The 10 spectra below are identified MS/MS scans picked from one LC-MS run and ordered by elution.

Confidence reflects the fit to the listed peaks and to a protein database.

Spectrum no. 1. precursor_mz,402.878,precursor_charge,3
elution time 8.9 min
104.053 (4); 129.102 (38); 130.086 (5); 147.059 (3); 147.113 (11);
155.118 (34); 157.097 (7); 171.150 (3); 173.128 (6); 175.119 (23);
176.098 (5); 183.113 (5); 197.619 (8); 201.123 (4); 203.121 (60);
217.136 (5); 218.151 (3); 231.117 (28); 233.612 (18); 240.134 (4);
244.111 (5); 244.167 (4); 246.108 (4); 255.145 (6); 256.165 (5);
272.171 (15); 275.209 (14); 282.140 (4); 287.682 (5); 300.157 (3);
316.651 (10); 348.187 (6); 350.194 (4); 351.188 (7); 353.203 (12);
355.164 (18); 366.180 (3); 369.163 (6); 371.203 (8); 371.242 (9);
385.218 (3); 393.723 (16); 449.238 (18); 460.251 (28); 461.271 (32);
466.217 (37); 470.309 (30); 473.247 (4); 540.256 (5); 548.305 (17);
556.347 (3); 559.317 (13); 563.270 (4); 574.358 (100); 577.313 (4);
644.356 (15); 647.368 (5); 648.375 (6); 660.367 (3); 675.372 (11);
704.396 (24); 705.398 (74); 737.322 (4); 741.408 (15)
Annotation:
175.119	y1
176.098	b3^2+
233.612	b4^2+
255.145	y2-NH3
272.171	y2
282.140	b5^2+
351.188	b3
369.163	b6^2+
371.242	y3
466.217	b4
470.309	y4
563.270	b5
644.356	y5
737.322	b6
741.408	y6
Sequence: GRHDPC[+71.0371]VVPR 90%
Precursor neutral mass: 1205.612 Da

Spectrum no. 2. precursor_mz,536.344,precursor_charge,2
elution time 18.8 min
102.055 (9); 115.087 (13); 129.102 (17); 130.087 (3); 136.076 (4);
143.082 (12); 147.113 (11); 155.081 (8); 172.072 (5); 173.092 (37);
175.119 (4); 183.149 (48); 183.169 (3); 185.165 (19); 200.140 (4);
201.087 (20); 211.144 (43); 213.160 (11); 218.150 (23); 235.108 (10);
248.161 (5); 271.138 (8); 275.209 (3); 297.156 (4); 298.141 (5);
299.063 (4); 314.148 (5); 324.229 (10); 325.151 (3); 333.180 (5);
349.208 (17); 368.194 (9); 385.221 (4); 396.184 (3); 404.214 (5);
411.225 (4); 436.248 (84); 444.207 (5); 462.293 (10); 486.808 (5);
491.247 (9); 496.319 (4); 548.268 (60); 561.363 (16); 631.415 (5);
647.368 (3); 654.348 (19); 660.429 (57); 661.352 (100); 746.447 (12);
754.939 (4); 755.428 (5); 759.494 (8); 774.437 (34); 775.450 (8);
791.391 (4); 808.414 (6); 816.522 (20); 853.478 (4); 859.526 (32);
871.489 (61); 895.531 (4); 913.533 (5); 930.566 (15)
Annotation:
129.102	y1-H2O
130.087	y1-NH3
147.113	y1
185.165	a2
213.160	b2
275.209	y2
486.808	y9^2+
631.415	y6
746.447	y7
859.526	y8
Sequence: VILDSGIVKK 90%
Modified residues: none; Precursor neutral mass: 1070.673 Da; Residues whose order the peaks leave open: S5-V8
Further peaks fit a co-eluting peptide: AEPLLGSADAK (2+, m/z 536.29): b2 201.087, y2 218.150, b3 298.141, y3 333.180, y4 404.214, b4 411.225, y5 491.247, y6 548.268, y7 661.352, y8 774.437, y9 871.489

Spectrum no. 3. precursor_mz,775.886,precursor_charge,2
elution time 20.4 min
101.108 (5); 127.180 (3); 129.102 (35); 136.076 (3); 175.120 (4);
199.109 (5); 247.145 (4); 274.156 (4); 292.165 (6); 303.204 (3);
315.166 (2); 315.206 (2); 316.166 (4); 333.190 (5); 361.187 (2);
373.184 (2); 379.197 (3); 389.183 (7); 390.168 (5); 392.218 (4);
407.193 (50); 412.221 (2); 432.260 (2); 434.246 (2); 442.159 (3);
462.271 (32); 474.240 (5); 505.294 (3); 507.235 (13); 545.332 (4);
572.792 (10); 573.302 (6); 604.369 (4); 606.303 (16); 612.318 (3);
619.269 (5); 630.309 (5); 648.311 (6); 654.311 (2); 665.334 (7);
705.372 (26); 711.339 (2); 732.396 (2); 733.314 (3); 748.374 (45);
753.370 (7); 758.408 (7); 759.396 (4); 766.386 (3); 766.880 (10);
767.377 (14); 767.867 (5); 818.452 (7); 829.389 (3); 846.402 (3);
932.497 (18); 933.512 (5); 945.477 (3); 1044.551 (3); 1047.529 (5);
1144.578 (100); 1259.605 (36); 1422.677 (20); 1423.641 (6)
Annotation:
101.108	a1
136.076	immonium Y
175.120	y1
274.156	b2-H2O
292.165	b2
316.166	y3-NH3
333.190	y3
379.197	a3
389.183	b3-H2O
390.168	b3-NH3
407.193	b3
442.159	int(DPDN)
507.235	y4
572.792	y10^2+
606.303	y5
619.269	b5
630.309	y11^2+
705.372	y6
733.314	b6
766.880	parent-H2O^2+
767.377	parent-NH3^2+
818.452	y7
846.402	b7
932.497	y8
945.477	b8
1044.551	b9
1047.529	y9
1144.578	y10
1259.605	y11
1422.677	y12
Sequence: KYDPDNIVVC[+71.0371]GTR 90%
Precursor neutral mass: 1549.757 Da

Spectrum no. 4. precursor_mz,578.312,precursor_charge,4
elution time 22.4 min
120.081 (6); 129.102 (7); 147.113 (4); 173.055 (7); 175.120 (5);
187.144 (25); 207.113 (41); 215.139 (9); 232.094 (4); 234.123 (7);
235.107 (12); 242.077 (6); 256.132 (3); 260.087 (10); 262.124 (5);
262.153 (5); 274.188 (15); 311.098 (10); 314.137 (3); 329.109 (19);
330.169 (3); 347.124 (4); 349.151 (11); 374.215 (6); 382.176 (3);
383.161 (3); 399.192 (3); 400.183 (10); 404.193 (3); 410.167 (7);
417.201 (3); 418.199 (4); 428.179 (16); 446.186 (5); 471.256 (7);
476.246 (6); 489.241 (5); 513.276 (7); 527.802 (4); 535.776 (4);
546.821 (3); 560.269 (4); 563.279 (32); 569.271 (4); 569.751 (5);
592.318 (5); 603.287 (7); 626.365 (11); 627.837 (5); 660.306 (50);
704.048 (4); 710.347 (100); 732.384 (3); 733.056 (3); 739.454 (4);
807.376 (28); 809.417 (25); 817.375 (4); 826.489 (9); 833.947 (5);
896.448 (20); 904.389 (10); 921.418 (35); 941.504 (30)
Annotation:
175.120	y1
262.153	y2
399.192	b4-H2O
417.201	b4
535.776	y9^2+
592.318	y10^2+
627.837	y11^2+
704.048	y20^3+
733.056	y21^3+
833.947	y16^2+
Sequence: LSTDVKNAGGLAIIGTERHDSR 90%
Modified residues: none; Precursor neutral mass: 2309.219 Da; Residues whose order the peaks leave open: T3-D4, V5-K6, N7-L11, I14-D20

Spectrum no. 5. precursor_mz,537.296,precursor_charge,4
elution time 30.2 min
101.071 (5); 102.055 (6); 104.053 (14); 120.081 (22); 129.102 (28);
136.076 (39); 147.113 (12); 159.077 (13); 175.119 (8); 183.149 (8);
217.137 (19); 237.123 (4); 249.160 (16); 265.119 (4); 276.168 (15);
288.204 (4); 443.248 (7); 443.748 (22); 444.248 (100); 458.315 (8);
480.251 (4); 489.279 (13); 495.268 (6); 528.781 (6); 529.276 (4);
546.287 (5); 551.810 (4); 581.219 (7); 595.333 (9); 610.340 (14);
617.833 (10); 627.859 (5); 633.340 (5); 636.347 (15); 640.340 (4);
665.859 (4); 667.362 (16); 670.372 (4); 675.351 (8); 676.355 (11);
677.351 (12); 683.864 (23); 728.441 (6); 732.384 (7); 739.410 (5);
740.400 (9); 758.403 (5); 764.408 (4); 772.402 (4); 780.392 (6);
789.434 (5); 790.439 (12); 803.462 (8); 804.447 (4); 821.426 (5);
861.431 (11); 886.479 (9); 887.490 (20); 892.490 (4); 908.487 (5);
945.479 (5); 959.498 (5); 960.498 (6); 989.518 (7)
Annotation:
101.071	immonium Q
102.055	immonium E
120.081	immonium F
129.102	b2^2+
175.119	y1
276.168	b7^3+
288.204	y2
489.279	y4
627.859	b11^2+
636.347	y5
764.408	y6
821.426	y7
886.479	b16^2+
945.479	y17^2+
Sequence: KKLDNNLLSVEAGQFNSLR 99%
Modified residues: none; Precursor neutral mass: 2145.155 Da; Residues whose order the peaks leave open: L3-L7, L8-E11

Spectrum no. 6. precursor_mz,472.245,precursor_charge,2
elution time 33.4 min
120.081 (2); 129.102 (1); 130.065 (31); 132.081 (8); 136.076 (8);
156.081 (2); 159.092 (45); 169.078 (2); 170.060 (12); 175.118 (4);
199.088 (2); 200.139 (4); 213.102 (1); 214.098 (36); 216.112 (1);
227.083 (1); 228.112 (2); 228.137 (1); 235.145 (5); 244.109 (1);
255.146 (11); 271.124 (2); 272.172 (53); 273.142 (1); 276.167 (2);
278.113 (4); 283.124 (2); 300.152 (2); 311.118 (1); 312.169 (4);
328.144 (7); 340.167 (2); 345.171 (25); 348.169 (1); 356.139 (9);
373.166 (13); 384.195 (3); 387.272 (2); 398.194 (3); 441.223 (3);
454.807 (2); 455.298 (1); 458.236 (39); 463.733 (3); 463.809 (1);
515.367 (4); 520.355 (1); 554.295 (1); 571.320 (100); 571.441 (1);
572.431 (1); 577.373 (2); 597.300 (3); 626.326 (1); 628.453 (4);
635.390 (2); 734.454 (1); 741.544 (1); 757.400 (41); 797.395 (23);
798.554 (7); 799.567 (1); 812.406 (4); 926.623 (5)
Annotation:
159.092	immonium W
175.118	y1
255.146	y2-NH3
272.172	y2
345.171	a2
373.166	b2
458.236	y4
463.733	parent-NH3^2+
554.295	y5-NH3
571.320	y5
757.400	y6
Sequence: WWLGEPR 99%
Modified residues: none; Precursor neutral mass: 942.475 Da; Residues whose order the peaks leave open: G4-E5

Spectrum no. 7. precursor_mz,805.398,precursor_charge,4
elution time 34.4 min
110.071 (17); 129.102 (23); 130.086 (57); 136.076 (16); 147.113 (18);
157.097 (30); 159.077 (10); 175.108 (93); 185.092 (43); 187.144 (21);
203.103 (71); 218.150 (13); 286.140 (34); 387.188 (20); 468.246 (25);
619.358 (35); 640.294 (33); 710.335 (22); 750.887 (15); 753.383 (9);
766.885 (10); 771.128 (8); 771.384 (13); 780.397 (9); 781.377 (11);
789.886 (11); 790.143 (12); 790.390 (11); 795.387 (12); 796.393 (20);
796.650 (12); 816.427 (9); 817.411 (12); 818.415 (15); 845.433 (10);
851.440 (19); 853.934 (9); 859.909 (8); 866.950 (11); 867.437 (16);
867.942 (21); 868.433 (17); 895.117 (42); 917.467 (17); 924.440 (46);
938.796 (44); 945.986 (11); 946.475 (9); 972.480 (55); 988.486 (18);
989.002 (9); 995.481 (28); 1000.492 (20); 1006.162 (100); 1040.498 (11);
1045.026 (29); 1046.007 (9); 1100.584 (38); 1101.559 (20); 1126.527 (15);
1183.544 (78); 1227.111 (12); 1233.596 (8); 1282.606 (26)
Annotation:
110.071	immonium H
129.102	y1-H2O
130.086	y1-NH3
136.076	immonium Y
147.113	y1
157.097	int(VG)
175.108	a2
185.092	b2-H2O
203.103	b2
218.150	y2
286.140	b3-H2O
387.188	b4-H2O
468.246	y4
640.294	y6
710.335	y14^2+
750.887	b13^2+
753.383	y7
766.885	y15^2+
780.397	y22^3+
795.387	y16^2+
818.415	y23^3+
851.440	y24^3+
859.909	y17^2+
867.437	y8
868.433	y8 iso1
895.117	y25^3+
924.440	y9
938.796	y26^3+
972.480	y27^3+
988.486	y19^2+
995.481	y10
1006.162	y28^3+
1045.026	y20^2+
1101.559	y21^2+
1126.527	y11
1183.544	y12
1227.111	y23^2+
1233.596	b23^2+
1282.606	y13
Sequence: TTTTMMVNHILKEEGLHVGMAGNIGDSYAK 99%
Modified residues: none; Precursor neutral mass: 3217.563 Da; Residues whose order the peaks leave open: K12-E13, G25-D26, S27-Y28

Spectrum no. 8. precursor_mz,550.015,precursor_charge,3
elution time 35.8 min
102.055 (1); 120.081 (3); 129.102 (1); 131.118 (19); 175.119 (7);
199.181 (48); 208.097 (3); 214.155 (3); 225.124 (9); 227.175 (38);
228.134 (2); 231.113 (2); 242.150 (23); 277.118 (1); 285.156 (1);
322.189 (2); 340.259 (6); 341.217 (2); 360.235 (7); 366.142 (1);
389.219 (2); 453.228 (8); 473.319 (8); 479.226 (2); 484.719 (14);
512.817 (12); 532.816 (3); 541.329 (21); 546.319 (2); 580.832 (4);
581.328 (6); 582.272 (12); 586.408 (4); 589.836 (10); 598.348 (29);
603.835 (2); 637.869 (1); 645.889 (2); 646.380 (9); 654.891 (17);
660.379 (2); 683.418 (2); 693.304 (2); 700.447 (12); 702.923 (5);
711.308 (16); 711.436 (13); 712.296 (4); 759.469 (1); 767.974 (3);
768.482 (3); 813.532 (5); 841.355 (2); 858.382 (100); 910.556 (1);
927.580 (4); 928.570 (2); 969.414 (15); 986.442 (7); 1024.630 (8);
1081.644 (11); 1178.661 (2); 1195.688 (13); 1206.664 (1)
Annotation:
175.119	y1
199.181	a2
227.175	b2
228.134	int(IN)
285.156	int(ING)
340.259	b3
341.217	int(IIN)
360.235	y3
473.319	y4
512.817	y9^2+
532.816	y10-NH3^2+
541.329	y10^2+
586.408	y5
589.836	y11-NH3^2+
598.348	y11^2+
646.380	y12-NH3^2+
654.891	y12^2+
683.418	y6-NH3
700.447	y6
702.923	y13-NH3^2+
711.436	y13^2+
759.469	y14-NH3^2+
767.974	y14^2+
768.482	y14^2+ iso1
813.532	y7
910.556	y8-NH3
927.580	y8
1024.630	y9
1081.644	y10
1178.661	y11-NH3
1195.688	y11
Sequence: ILIINGPNLNLLGKR 99%
Modified residues: none; Precursor neutral mass: 1647.023 Da; Residues whose order the peaks leave open: G13-K14
Further peaks fit a co-eluting peptide: LQFEEMFR (2+, m/z 550.27): b2 242.150, y2 322.189, b3 389.219, y3 453.228, y4 582.272, y5 711.308, y6 858.382, y7 986.442

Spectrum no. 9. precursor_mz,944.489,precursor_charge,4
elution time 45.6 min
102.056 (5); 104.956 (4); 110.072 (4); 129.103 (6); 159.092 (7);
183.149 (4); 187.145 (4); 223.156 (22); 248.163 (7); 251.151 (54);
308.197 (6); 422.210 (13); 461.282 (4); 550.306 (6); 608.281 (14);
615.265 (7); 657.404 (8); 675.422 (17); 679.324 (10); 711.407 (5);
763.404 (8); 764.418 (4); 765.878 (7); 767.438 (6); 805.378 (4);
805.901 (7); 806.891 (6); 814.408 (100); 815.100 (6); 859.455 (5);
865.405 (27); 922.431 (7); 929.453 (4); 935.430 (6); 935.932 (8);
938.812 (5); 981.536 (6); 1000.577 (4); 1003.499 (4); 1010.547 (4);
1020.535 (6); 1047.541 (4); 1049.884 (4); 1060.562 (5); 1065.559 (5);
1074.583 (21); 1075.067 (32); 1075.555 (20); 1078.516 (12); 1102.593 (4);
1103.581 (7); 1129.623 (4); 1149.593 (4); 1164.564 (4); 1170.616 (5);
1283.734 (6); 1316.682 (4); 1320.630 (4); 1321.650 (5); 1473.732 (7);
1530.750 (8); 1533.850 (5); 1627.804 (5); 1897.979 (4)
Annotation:
102.056	immonium E
110.072	immonium H
129.103	y1-H2O
159.092	immonium W
223.156	a2
248.163	y2
251.151	b2
308.197	int(PPL)
422.210	y3
461.282	b4
608.281	y4
615.265	int(PTETGE)
657.404	b6-H2O
675.422	b6
679.324	y5
765.878	y13^2+
767.438	b13^2+
805.901	y14-NH3^2+
814.408	y14^2+
865.405	y6
981.536	b17^2+
1000.577	b9
1065.559	b19-H2O^2+
1074.583	b19^2+
1078.516	y8
1129.623	b10
1320.630	y11
1530.750	y13
1533.850	b13
1627.804	y14
Sequence: HLPITLPEVEKYLPTETGEPPLGNANVWAWC[+71.0371]TK 90%
Precursor neutral mass: 3773.927 Da

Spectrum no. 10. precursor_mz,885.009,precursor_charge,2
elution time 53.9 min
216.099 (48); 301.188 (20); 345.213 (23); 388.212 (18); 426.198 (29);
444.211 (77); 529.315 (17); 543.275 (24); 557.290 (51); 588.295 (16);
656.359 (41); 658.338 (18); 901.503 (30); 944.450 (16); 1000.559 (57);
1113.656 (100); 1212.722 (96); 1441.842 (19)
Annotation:
216.099	b3
345.213	y3
426.198	b5-H2O
444.211	b5
557.290	b6
656.359	b7
901.503	y9
1000.559	y10
1113.656	y11
1212.722	y12
Sequence: SGAIDIVIVDSVAALTPK 90%
Modified residues: none; Precursor neutral mass: 1768.003 Da; Residues whose order the peaks leave open: S1-A3, I4-D5, D10-L15, T16-K18

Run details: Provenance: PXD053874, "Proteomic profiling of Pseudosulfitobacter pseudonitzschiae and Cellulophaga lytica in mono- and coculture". Species in the dataset: Cellulophaga lytica and Pseudosulfitobacter pseudonitzschiae. The sample: material: cells from agar colonies; medium: RMAR agar (1.2% agar). Proteins were subjected to digestion with trypsin. Instrument used: Orbitrap Exploris 480. Fragmentation used: HCD.